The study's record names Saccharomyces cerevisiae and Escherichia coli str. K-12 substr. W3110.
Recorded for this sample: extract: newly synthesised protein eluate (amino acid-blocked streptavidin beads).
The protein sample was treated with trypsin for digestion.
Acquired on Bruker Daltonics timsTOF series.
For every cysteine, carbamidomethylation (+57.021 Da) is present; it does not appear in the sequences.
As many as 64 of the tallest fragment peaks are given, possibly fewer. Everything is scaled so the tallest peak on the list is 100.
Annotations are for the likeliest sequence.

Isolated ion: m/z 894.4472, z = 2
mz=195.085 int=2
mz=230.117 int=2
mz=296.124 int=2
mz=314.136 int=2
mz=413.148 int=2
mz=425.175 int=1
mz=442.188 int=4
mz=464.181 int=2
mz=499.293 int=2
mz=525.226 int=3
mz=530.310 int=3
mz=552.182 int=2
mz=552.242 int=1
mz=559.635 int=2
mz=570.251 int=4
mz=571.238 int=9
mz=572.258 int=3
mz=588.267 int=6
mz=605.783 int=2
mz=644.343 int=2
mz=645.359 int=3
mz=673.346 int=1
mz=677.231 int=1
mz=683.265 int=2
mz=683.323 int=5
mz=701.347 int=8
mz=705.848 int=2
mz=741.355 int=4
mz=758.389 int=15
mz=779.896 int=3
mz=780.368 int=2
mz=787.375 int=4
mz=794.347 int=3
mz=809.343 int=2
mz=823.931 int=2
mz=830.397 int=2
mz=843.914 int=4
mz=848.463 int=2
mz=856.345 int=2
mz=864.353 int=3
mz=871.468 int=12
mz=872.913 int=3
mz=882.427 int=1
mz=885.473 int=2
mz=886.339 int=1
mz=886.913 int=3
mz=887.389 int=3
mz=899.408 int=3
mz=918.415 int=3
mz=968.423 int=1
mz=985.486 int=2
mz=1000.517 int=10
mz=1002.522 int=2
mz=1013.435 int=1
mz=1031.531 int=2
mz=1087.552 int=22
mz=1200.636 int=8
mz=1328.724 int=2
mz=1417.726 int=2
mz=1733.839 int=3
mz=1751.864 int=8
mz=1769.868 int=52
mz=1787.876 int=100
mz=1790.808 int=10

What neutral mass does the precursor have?
1786.880 Da, which is the difference m/z − 1.00728 multiplied by 2.

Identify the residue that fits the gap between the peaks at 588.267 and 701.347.
The spacing comes out at 113.080. That corresponds to leucine or isoleucine (L/I), residue mass 113.084.

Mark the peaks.
530.310,y4
644.343,y5 +N
758.389,y6 +N
871.468,y7 +I
1000.517,y8 +E
1087.552,y9 +S
1200.636,y10 +L
779.896,y14^2
230.117,b2 +QT
588.267,b6
701.347,b7 +L
741.355,y6-NH3
314.136,b3-NH3
442.188,b4-H2O
570.251,b6-H2O
571.238,b6-NH3
683.323,b7-H2O
899.408,b9-H2O

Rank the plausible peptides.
{"QTTEGALSEINNNLQR": "very high, 99%"}

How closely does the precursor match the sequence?
The expected m/z is 894.4478, making the error -0.6 ppm.